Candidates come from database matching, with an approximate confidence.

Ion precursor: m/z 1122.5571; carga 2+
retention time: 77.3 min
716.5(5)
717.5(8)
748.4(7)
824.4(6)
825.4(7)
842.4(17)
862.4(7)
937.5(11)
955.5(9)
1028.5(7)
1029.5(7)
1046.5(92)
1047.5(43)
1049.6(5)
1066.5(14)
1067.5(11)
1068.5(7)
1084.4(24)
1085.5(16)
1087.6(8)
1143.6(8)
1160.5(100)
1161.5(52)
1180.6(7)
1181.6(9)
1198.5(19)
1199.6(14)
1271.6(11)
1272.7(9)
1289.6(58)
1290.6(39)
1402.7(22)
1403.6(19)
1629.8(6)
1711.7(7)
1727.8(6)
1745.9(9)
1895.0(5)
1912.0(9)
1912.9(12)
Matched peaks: y11+ at 1160.5, y10+ at 1046.5, y12+ at 1289.6, y11+ M+1 at 1161.5, y10+ M+1 at 1047.5, y12+ M+1 at 1290.6, b10+ at 1084.4, y13+ at 1402.7, y13+ M+1 at 1403.6, b11+ at 1198.5, b8+ at 842.4, b10+ M+1 at 1085.5, b11+ M+1 at 1199.6, b10-H2O+ at 1066.5, b18+ M+1 at 1912.9, y12-H2O+ at 1271.6, b9-H2O+ at 937.5, b9+ at 955.5, b11-NH3+ at 1181.6, b18+ at 1912.0, y12-H2O+ M+1 at 1272.7, y11-NH3+ at 1143.6, y10-H2O+ at 1028.5, y8+ at 862.4, y7+ at 748.4, b8-NH3+ at 825.4, b16+ at 1711.7, b11-H2O+ at 1180.6, y16-NH3+ at 1727.8, b8-H2O+ at 824.4, y15+ at 1629.8, b18-NH3+ at 1895.0
Sequence: DTIAVDNLIENPSNNTSLGEK (confidence 0.90)
Monoisotopic mass: 2243.0917 Da | Mass error: +3.5 ppm | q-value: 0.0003 | Protein: Uncharacterized protein (mhp445, Q600L0) | Protein positions: 118-138 | Taxon: Mesomycoplasma hyopneumoniae | Order not shown by the fragments: D1-D6, N7-L8, P12-S13, N15-T16, S17-L18, G19-K21

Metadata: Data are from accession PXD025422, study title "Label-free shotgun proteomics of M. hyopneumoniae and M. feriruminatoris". The study's record names Mesomycoplasma hyopneumoniae 232 and Mycoplasma feriruminatoris. Sample conditions: strain: 232; material: cells; medium: Hayflick medium without glucose with 0.5% sodium pyruvate; time: 48 h growth. Digested with trypsin. The peptide ions were fragmented by CID; the mass spectrometer was LTQ Orbitrap Velos. Expect fragment mass errors of up to 0.5 m/z.